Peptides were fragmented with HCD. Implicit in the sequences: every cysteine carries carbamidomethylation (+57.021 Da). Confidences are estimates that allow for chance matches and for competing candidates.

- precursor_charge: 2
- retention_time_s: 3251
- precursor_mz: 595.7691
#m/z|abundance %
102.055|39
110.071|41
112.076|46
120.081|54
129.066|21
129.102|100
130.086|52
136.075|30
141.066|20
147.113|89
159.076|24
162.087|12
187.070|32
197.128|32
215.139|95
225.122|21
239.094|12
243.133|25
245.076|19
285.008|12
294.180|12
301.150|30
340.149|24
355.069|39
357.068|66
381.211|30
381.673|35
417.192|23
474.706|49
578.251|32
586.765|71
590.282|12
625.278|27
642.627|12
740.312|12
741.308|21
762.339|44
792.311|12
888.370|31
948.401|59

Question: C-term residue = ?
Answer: It is lysine (K).

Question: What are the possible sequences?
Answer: EIDAHEDSFK
Estimated confidence: 0.99

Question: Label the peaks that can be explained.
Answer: 129.102 y_1-H2O, 215.139 a_2, 147.113 y_1, 586.765 parent-H2O²⁺, 948.401 y_8, 120.081 imm. F, 130.086 y_1-NH3, 474.706 y_8²⁺, 762.339 y_6, 110.071 imm. H, 102.055 a_1, 381.673 y_6²⁺, 187.070 DA internal, 381.211 y_3, 625.278 y_5, 243.133 b_2, 340.149 b_3-H2O, 159.076 DA-CO internal, 417.192 y_7²⁺, 225.122 b_2-H2O, 245.076 ED internal, 792.311 b_7-H2O, 294.180 y_2

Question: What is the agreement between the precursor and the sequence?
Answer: With a calculated m/z of 595.7698, the error comes to -1.2 ppm.

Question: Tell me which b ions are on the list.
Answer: b2.